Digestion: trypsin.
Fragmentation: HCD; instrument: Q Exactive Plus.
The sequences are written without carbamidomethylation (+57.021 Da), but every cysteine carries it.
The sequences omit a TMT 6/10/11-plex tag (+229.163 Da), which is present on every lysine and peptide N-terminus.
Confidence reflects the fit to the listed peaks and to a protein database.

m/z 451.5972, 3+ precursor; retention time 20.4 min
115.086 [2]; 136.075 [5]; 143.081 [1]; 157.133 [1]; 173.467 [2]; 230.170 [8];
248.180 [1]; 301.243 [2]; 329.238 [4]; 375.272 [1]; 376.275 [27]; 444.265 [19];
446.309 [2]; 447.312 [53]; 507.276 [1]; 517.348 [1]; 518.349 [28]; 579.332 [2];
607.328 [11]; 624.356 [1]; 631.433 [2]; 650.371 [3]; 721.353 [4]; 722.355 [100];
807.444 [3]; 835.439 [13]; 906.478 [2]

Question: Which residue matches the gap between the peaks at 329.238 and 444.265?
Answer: They sit 115.027 apart, and that matches aspartate (D) (residue mass 115.027).

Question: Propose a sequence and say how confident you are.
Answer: VDYDLAAK (confidence 99%)

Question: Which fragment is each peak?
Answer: 115.086 int(AA-28) | 136.075 imm Y | 143.081 int(AA) | 230.170 intact tag | 301.243 a1 | 329.238 b1 | 376.275 y1 | 444.265 b2 | 447.312 y2 | 518.349 y3 | 579.332 a3 | 607.328 b3 | 631.433 y4 | 722.355 b4 | 807.444 a5 | 835.439 b5 | 906.478 b6